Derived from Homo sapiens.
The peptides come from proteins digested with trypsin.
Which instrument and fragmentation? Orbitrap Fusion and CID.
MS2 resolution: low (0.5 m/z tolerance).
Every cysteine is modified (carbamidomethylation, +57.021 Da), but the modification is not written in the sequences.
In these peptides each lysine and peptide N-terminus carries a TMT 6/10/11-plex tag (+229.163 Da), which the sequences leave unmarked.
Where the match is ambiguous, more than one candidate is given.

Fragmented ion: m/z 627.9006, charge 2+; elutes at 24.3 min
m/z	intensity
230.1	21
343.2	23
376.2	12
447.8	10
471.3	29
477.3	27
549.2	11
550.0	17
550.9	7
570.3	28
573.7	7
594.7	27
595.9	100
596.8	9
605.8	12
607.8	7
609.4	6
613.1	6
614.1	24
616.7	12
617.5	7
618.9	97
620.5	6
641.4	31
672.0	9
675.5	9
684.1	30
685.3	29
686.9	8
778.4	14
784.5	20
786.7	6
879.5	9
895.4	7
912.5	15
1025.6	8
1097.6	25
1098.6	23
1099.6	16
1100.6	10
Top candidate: LQVAHTK
Estimated probability: 0.99
Other candidates: n/a
Modified residues: only the fixed ones | Formula: C51[13C]8H101N13[15N]2O14 | Share of listed intensity explained: 41% | Bond coverage: 6 of 6 | Protein: TBC1 domain family member 4 (TBC1D4, O60343) | Residues: 1220-1226 | Taxon: Homo sapiens | Stretches of unproven order: none
Marked peaks: b1 = 343.2, y1 = 376.2, y6-H2O^2+ = 447.8, b2 = 471.3, y2 = 477.3, b3 = 570.3, parent-H2O^2+ = 618.9, b4 = 641.4, b5 = 778.4, y5 = 784.5, b6 = 879.5, y6-NH3 = 895.4, y6 = 912.5